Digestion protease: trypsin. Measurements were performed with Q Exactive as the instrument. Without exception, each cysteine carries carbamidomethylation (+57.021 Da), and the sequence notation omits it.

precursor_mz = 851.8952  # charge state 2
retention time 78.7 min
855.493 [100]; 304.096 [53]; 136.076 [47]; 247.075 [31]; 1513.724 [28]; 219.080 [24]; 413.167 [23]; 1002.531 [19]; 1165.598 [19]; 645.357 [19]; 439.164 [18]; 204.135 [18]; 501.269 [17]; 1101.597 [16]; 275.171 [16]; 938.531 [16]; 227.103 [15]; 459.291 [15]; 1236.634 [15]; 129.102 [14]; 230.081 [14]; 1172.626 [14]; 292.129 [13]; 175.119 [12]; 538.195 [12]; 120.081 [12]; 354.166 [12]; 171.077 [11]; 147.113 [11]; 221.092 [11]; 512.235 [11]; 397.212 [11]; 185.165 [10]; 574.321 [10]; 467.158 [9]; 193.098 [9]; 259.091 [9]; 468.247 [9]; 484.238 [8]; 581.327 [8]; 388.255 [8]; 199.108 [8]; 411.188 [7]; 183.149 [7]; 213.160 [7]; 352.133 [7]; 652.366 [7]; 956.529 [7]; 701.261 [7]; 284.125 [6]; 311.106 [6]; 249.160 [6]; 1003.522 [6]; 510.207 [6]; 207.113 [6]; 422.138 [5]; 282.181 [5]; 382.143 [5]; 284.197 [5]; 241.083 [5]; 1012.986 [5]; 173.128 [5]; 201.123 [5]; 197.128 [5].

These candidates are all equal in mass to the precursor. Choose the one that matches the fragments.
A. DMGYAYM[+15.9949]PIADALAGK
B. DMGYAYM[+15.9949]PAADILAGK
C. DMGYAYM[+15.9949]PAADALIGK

Option A, DMGYAYM[+15.9949]PIADALAGK. Matches among the b and y ions: 16 for A, 13 for B and 11 for C.

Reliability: near certain
Annotation: 129.102 is y1-H2O+ | 136.076 is Y immonium | 147.113 is y1+ | 193.098 is int GY-CO | 204.135 is y2+ | 219.080 is a2+ | 221.092 is int GY | 247.075 is b2+ | 275.171 is y3+ | 282.181 is int PIA | 292.129 is int GYA | 304.096 is b3+ | 311.106 is int YM[+15.9949] | 352.133 is int MGY | 382.143 is int AYM[+15.9949] | 388.255 is y4+ | 439.164 is a4+ | 459.291 is y5+ | 467.158 is b4+ | 468.247 is int PIADA | 538.195 is b5+ | 574.321 is y6+ | 581.327 is int PIADAL | 645.357 is y7+ | 701.261 is b6+ | 855.493 is y9+ | 938.531 is y10-CH4SO+ | 1002.531 is y10+ | 1101.597 is y11-CH4SO+ | 1165.598 is y11+ | 1172.626 is y12-CH4SO+ | 1236.634 is y12+